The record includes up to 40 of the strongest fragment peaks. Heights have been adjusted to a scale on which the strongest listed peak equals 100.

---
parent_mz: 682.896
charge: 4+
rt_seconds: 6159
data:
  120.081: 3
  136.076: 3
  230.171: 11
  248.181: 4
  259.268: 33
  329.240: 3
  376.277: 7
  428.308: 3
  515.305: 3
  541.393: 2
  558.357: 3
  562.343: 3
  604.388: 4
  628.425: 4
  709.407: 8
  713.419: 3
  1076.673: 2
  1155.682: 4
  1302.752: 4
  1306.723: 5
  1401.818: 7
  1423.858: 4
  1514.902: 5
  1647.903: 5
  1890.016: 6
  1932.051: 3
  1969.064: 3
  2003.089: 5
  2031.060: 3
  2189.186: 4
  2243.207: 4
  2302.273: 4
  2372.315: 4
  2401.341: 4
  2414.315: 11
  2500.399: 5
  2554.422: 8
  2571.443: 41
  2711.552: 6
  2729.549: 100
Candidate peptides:
#1 [+229.1629]-VADPAK[+229.1629]DFVLYQTIFGEK[+229.1629] (0.99)
Share of listed intensity explained: 18%
Bonds covered: 9 of 17
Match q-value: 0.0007
Protein's organism: Bacillus subtilis
Neutral mass: 2727.555 Da
Order not fixed by the main ion series: A2-D3, P4-D7, Y11-I14, G16-E17
Fragment ions:
ion	m/z
imm F	120.081
imm Y	136.076
whole tag	230.171
b(1)	329.240
y(1)	376.277
b(3)	515.305
y(3)	562.343
y(4)	709.407
b(7)	1155.682
b(8)	1302.752
b(9)	1401.818
b(10)	1514.902

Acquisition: Origin (species): Bacillus subtilis PY79. The enzyme used for digestion was trypsin. What were the spectra measured on? Orbitrap Fusion.